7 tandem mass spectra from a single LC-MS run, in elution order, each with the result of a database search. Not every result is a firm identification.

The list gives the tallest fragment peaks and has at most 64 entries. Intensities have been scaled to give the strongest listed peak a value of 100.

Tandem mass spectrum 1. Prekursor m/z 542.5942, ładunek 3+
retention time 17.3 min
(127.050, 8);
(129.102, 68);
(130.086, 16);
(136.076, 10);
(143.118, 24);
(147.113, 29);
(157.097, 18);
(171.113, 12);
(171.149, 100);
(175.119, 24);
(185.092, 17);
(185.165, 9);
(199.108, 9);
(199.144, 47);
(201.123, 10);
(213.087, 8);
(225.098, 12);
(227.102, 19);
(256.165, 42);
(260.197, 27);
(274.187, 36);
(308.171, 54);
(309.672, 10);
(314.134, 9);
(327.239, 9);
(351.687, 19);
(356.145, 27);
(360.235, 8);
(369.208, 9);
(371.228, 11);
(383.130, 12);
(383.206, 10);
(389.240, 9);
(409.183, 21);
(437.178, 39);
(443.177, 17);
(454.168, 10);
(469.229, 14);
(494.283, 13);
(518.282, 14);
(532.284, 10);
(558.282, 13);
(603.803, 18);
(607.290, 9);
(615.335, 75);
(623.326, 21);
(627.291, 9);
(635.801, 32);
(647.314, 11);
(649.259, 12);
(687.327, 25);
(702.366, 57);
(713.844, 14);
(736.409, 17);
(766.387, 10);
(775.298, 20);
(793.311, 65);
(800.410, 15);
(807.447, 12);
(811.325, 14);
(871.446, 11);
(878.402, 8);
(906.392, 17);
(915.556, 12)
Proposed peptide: ETSHPN(deam)SGISPEELK (95%)
Backbone bonds with an ion: 7 of 14
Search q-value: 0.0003
Organism: Aliivibrio salmonicida
Peak labels:
  615.34 y5
  129.10 y1-H2O
  793.31 b8-H2O
  702.37 y6
  308.17 y5++
  437.18 b4-H2O
  147.11 y1
  260.20 y2
  356.15 internal PEE
  351.69 y6++
  443.18 internal SPEE
  906.39 b9-H2O
  130.09 y1-NH3
  518.28 y4
  469.23 internal PEEL
  811.33 b8
  649.26 b6-H2O
  371.23 y3-H2O
  389.24 y3
  314.13 internal SPE
  213.09 b2-H2O

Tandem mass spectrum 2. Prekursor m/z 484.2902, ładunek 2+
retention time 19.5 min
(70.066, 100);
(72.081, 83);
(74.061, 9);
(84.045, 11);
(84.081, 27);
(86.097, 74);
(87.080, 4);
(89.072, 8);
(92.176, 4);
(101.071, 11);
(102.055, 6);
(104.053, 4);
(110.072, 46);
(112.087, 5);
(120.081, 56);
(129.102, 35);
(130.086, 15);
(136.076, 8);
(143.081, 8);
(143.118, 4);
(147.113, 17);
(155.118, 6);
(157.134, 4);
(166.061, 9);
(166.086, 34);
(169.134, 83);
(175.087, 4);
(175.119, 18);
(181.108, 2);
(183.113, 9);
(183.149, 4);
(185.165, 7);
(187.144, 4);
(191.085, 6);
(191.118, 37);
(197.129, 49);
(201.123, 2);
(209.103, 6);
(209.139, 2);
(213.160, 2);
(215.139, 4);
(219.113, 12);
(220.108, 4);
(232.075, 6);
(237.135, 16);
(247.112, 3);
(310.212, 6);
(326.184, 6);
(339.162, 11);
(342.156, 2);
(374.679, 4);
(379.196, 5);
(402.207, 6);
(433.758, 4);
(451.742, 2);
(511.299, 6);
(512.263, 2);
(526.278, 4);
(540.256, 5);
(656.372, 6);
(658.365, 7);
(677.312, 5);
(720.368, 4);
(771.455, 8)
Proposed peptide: PVIFGHAVK (45%)
Peak labels:
  70.07 Imm-P
  169.13 a2
  72.08 Imm-V
  86.10 Imm-L/I
  120.08 Imm-F
  197.13 b2
  110.07 Imm-H
  129.10 y1-H2O
  84.08 Imm-K-NH3
  147.11 y1
  130.09 y1-NH3
  771.46 y7
  658.37 y6
  185.17 internal VI-CO
  310.21 b3
  511.30 y5
  209.10 internal HA
  326.18 b6++
  213.16 internal VI
  181.11 internal HA-CO
  342.16 internal FGH

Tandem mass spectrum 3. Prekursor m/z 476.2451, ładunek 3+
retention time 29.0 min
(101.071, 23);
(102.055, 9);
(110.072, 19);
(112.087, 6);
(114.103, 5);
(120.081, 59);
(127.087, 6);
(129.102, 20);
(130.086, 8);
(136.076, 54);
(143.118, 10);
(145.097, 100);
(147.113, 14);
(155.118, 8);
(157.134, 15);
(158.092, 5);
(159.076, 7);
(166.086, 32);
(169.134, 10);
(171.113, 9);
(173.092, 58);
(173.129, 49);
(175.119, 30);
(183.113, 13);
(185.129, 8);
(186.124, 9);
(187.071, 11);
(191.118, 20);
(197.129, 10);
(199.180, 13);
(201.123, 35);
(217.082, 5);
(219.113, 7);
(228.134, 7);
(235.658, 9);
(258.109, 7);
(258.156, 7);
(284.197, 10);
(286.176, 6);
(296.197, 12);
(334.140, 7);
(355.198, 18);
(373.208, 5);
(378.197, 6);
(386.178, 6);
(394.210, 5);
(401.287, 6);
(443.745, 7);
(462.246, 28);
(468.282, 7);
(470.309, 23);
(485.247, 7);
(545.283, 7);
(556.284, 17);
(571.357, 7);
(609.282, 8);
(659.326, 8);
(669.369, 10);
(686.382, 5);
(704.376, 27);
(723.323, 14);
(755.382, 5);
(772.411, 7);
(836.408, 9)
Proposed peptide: AFDAAYTDTPVVR picked at isotope +1 (70%)
Peak labels:
  120.08 Imm-F
  136.08 Imm-Y
  175.12 y1
  470.31 y4
  191.12 a2
  296.20 internal PVV
  235.66 y4++
  219.11 b2
  258.11 internal DAA
  571.36 y5
  334.14 b3
  112.09 Imm-R-NH3
  158.09 y1-NH3
  686.38 y6

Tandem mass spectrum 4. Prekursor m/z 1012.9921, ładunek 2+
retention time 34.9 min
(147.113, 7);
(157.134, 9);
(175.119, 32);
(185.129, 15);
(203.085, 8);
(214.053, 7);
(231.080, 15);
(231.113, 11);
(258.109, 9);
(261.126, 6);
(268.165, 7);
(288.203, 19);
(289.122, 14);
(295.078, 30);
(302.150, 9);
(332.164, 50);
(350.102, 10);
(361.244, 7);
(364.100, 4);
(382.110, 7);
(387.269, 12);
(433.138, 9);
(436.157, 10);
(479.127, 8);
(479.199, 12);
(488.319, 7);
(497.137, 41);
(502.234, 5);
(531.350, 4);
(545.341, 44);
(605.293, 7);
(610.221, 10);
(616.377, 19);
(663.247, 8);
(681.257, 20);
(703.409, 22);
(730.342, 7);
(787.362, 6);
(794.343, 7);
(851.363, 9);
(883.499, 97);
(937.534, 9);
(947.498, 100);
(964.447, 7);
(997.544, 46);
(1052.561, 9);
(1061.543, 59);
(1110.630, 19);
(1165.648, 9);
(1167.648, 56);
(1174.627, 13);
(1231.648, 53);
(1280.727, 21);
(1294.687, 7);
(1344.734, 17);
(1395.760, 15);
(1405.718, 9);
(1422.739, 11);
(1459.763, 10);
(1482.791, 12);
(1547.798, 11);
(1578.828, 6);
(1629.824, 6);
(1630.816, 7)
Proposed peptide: AIMM(diox)SDLGLNPM(ox)SAGTVIR (70%); alternatively AIM(diox)MSDLGLNPM(ox)SAGTVIR (20%)
Organism: Aliivibrio salmonicida
Peak labels for the leading candidate:
  947.50 y9
  883.50 y9-CH4SO
  1061.54 y10
  1167.65 y12-CH4SO
  1231.65 y12
  997.54 y10-CH4SO
  545.34 y5
  497.14 internal MM(diox)SD
  175.12 y1
  295.08 internal MM(diox)
  703.41 y7
  1280.73 y13-CH4SO
  681.26 b6
  288.20 y2
  1110.63 y11-CH4SO
  616.38 y6
  1344.73 y13
  185.13 b2
  1395.76 y14-CH4SO
  1174.63 y11
  479.20 b4
  387.27 y3
  1482.79 y15-CH4SO
  1459.76 y14
  851.36 b8
  157.13 a2
  663.25 b6-H2O
  794.34 b7
  964.45 b9
  488.32 y4
  382.11 internal MM(diox)S
  364.10 internal MM(diox)S-H2O

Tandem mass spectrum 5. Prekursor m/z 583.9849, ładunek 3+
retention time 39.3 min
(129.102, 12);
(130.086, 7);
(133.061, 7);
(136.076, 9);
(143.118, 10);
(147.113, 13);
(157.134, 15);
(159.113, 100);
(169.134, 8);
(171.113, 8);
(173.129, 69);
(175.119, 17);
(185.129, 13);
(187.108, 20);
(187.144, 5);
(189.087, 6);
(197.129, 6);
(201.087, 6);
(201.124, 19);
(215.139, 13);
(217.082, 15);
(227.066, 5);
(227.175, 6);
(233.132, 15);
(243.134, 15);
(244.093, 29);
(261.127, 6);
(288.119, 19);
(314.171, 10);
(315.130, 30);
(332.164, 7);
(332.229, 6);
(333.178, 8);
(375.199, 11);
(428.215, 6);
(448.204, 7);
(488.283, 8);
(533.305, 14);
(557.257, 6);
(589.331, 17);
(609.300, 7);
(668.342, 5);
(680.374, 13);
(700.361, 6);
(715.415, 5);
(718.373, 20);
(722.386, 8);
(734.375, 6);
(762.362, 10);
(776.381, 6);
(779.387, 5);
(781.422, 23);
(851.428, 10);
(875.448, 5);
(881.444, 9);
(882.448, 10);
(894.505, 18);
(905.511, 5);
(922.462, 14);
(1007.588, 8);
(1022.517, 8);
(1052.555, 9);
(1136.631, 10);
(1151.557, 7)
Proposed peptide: SVDQALEILTFSNK(cam)K (90%)
Backbone bonds with an ion: 9 of 14
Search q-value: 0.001
Organism: Aliivibrio salmonicida
Peak labels:
  159.11 a2
  315.13 internal DQA
  781.42 y6
  187.11 b2
  894.51 y7
  533.31 y4
  680.37 y5
  147.11 y1
  129.10 y1-H2O
  314.17 internal ALE
  1136.63 y9
  1052.56 b10-H2O
  1007.59 y8
  130.09 y1-NH3
  332.23 y2
  428.22 internal DQAL

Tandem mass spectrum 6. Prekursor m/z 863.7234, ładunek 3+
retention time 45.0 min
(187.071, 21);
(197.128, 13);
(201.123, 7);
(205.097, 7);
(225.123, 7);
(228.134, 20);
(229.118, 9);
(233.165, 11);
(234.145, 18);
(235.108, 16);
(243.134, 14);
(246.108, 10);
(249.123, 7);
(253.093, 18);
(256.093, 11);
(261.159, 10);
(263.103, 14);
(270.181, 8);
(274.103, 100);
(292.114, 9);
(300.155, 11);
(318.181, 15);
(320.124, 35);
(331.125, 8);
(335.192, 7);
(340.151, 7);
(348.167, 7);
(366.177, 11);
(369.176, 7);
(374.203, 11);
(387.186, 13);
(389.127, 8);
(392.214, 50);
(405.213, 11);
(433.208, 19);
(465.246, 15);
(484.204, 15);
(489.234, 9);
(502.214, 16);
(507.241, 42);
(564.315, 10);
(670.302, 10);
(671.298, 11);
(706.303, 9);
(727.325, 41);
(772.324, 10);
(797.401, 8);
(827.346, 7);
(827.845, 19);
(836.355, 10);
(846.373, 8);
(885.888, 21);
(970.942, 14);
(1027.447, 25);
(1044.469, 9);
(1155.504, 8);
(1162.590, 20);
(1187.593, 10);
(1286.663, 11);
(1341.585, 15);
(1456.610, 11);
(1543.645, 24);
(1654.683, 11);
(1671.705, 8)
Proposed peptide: SGELDFGIVQSDWQYHGYN(deam)GTSK (99%)
Backbone bonds with an ion: 18 of 22
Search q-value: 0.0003
Organism: Aliivibrio salmonicida
Peak labels:
  274.10 b3
  392.21 y4
  507.24 y5
  727.33 y7
  320.12 internal DFG
  1027.45 y9
  1543.65 y13
  885.89 y15++
  187.07 internal GE
  228.13 internal VQ
  433.21 internal LDFG
  827.85 y14-NH3++
  234.15 y2
  502.21 b5
  235.11 internal DF-CO
  484.20 b5-H2O
  1341.59 y11
  318.18 internal FGI
  263.10 internal DF
  970.94 y17++
  243.13 internal EL
  387.19 b4
  671.30 y11++
  256.09 b3-H2O
  1654.68 y14-NH3
  374.20 y4-H2O
  300.16 internal GEL
  1456.61 y12
  246.11 a3
  772.32 y13++
  836.36 y14++
  670.30 y6
  1044.47 y18++
  229.12 internal LD
  706.30 b7
  489.23 y5-H2O
  846.37 y8-H2O
  270.18 internal GIV
  1671.71 y14
  1155.50 y10
  331.13 internal QSD
  335.19 y3
  369.18 b4-H2O
  225.12 internal EL-H2O
  827.35 y14-H2O++
  205.10 internal FG
  201.12 internal LD-CO

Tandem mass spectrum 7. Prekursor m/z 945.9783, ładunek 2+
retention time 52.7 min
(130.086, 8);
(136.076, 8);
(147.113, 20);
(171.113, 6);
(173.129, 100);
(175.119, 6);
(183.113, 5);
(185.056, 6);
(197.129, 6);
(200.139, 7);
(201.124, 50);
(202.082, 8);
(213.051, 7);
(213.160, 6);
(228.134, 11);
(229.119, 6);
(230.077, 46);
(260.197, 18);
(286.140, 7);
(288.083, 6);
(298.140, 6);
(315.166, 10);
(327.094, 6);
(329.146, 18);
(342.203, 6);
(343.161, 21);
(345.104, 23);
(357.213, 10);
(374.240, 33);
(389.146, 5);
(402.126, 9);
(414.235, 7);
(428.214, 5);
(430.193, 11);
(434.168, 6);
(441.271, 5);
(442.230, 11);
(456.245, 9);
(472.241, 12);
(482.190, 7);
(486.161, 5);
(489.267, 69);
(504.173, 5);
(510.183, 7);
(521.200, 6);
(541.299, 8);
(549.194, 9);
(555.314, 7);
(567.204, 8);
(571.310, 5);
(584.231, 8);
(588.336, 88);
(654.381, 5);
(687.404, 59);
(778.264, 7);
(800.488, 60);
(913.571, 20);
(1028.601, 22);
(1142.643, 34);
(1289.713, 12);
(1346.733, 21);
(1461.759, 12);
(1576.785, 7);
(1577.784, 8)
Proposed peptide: SLNDN(deam)GFNDILVVDNLK (99%)
Backbone bonds with an ion: 15 of 16
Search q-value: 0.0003
Organism: Aliivibrio salmonicida
Peak labels:
  173.13 a2
  588.34 y5
  489.27 y4
  800.49 y7
  687.40 y6
  201.12 b2
  230.08 internal ND
  1142.64 y10
  374.24 y3
  345.10 internal NDN(deam)
  1028.60 y9
  343.16 internal LND
  1346.73 y12
  913.57 y8
  147.11 y1
  260.20 y2
  329.15 internal VDN
  1289.71 y11
  1461.76 y13
  472.24 y4-NH3
  228.13 internal LN
  442.23 internal VDNL
  430.19 b4
  357.21 y3-NH3
  315.17 b3
  402.13 internal NDN(deam)G
  456.25 internal NDIL
  130.09 y1-NH3
  584.23 b6-H2O
  1577.78 y14 M+1
  202.08 internal ND-CO
  1576.79 y14
  200.14 internal LN-CO
  298.14 b3-NH3
  342.20 internal DIL
  434.17 internal N(deam)GFN
  229.12 internal DI
  288.08 internal DN(deam)G
  213.16 internal LV
  441.27 internal DILV
  183.11 b2-H2O
  428.21 internal VVDN
  571.31 y5-NH3

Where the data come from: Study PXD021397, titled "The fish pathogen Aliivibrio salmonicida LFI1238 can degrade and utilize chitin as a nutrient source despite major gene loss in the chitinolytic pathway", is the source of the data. Biological source: Aliivibrio salmonicida LFI1238. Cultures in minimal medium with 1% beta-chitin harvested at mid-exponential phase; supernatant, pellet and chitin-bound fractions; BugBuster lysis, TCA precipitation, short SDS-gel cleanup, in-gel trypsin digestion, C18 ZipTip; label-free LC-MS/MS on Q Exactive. The sample: strain: LFI1238; medium: minimal medium with 1% beta-chitin as sole carbon source; time: mid-exponential phase. Protein digestion was performed with trypsin. Mass spectrometer: Q Exactive. Fragmentation method: HCD.